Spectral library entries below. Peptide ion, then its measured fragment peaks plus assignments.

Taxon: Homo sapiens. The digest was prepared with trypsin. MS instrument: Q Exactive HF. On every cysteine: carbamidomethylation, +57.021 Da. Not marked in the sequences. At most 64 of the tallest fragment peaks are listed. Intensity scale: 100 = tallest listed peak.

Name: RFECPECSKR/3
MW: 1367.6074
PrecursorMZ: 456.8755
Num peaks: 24
147.113 10
155.080 9
169.131 11
175.119 100 y1
221.128 59
227.102 9 internal PE
304.175 12 b2
329.191 11
385.555 9
390.244 35 y3
428.262 17
433.217 54 b3
450.244 31
487.236 10
502.237 15
503.238 17
550.278 62 y4
565.258 15
593.248 68 b4
613.366 30
661.305 15 y5-H2O
679.312 18 y5
776.368 19 y6
827.362 10
Assignment confidence: very high

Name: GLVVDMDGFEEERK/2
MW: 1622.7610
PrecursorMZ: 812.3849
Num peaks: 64
147.113 10 y1
155.081 4
159.076 10
171.113 51 b2
171.148 19 internal VV-CO
175.119 19
199.144 11 internal VV
215.102 5 internal VD
223.108 38
225.122 5
225.159 31
235.119 15
242.150 31
251.100 16
270.181 79 b3
279.098 5
303.213 14 y2
304.159 8
314.171 21 internal VVD
329.191 13
366.129 37
385.208 8
402.161 5
432.254 14 y3
487.259 11
561.296 13 y4
574.289 12
586.327 8
587.333 11
677.799 5 y11^2
690.340 17 y5
699.411 11
700.421 16
710.383 4
736.439 9
766.335 13
837.398 5
881.364 5
894.432 84 y7
929.505 5
979.490 12
993.536 10
1009.455 49 y8
1047.617 26
1048.628 40
1050.607 14
1089.531 4
1119.644 5
1120.647 10
1121.582 14
1122.585 26
1127.423 14
1140.497 53 y9
1221.618 9
1226.491 8
1237.504 10 y10-H2O
1248.676 9
1255.524 100 y10
1335.684 4
1354.596 57 y11
1379.698 4
1380.732 15
1381.739 25
1453.646 8 y12
Assignment confidence: very high

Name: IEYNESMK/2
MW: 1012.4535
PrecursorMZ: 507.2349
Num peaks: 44
147.112 65 y1
155.081 10
157.134 10
158.094 12
159.113 36
166.061 12
169.098 13
169.133 14
171.113 17
172.108 10
175.087 8
175.119 60
182.092 12
185.127 10
197.129 14
199.108 10
200.104 14
204.135 10
213.086 11
214.085 41
215.138 100 a2
230.444 9
243.134 39 b2
244.092 9 internal NE
266.851 9
278.152 12 y2
338.181 14
365.185 35 y3
367.198 11
488.246 20
494.223 12 y4
499.311 14
574.099 10
608.274 20 y5
609.285 10
659.332 42
700.323 40
716.327 10
718.362 11
730.369 32
771.330 96 y6
827.414 44
883.375 12
900.370 49 y7
Assignment confidence: very high

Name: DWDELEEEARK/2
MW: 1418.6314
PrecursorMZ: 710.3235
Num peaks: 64
147.112 22 y1
159.076 16
159.092 18 immonium W
175.119 30
185.055 10
187.087 19
209.103 8
214.119 10
216.098 7
218.059 11
218.149 13
234.144 9
242.113 8
244.092 51
245.075 21 internal DE
256.106 8
259.140 8
262.086 8
274.118 100 a2
284.103 26 b2-H2O
300.083 14
302.113 60 b2
322.189 17
343.161 24
351.153 9
358.163 8
374.251 21 y3
381.121 10
417.139 44 b3
442.229 10
450.247 17
503.293 19 y4
546.181 22 b4
554.278 8
615.324 12
620.350 43
632.334 52 y5
633.273 8
667.364 18
693.330 11
743.371 15 y6-H2O
746.362 10
752.383 12
759.381 9
761.377 80 y6
780.382 60
865.463 9
871.457 11
874.460 60 y7
875.449 19
920.445 10
943.445 34
978.552 18
985.494 12 y8-H2O
990.434 16
1000.465 87
1003.502 51 y8
1077.622 16
1082.593 9
1088.364 15
1101.505 10 y9-NH3
1118.529 99 y9
1160.495 29
1212.646 9
Assignment confidence: very high

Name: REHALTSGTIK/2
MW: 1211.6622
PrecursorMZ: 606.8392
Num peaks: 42
147.113 100 y1
157.109 7
175.120 5
181.418 4
228.098 6
232.382 5
242.186 7 y2-H2O
260.197 51 y2
286.151 16 b2
329.146 6
345.688 6 b6-H2O^2
354.693 5 b6^2
361.243 7 y3
418.213 5
418.266 6 y4
423.211 8 b3
454.237 7
466.254 8 a4
468.238 34 b9-H2O^2
477.242 9 b9^2
494.248 21 b4
505.300 10 y5
579.332 7
597.828 11 precursor-H2O^2
598.327 30 precursor-NH3^2
689.943 6
708.375 21 b6
719.429 6 y7
790.459 7 y8
795.411 6 b7
852.430 30 b8
908.468 7
909.453 26
925.483 33 a9
927.512 6 y9
935.464 73 b9-H2O
953.477 83 b9
1038.565 77 y10-H2O
1039.038 5
1066.560 46 b10
1083.610 5
1084.570 5
Assignment confidence: very high